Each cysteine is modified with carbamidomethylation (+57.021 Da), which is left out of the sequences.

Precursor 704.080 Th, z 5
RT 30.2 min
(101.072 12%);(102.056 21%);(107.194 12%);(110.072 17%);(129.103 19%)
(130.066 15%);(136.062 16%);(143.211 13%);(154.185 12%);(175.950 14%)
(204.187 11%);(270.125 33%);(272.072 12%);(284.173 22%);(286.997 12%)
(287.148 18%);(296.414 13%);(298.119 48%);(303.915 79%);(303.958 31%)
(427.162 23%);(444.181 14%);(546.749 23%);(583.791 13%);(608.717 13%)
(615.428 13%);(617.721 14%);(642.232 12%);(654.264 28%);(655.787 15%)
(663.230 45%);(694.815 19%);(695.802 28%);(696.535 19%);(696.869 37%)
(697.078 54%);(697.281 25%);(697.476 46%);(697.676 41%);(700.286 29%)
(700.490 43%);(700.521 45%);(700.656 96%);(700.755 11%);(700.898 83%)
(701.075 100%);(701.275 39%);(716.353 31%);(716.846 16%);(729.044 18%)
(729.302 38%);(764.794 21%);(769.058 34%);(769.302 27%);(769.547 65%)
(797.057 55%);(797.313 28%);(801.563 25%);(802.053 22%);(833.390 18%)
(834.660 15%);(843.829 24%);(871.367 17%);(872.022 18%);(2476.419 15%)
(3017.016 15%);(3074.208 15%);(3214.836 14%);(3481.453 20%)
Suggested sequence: QWECDGENDCHDHSDEAPKNPHCTSPEHK
Certainty: uncertain
Annotated peaks: 101.072 [a1] | 102.056 [imm(E)] | 110.072 [imm(H)] | 129.103 [y1-18] | 284.173 [y2] | 287.148 [a2] | 298.119 [b2-17] | 427.162 [b3-17] | 444.181 [b3] | 546.749 [y9(2+)] | 700.490 [parent-18(5+)] | 716.353 [y12(2+)] | 871.367 [y22(3+)]

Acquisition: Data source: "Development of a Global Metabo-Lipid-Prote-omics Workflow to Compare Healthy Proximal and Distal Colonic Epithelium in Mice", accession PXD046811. The sample was obtained from Mus musculus. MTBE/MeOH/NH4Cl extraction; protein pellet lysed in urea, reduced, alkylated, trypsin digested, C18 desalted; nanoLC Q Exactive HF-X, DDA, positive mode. Conditions of this sample: genotype: wild type; health: healthy. The proteins were cleaved with trypsin. Setup: Q Exactive HF-X, HCD.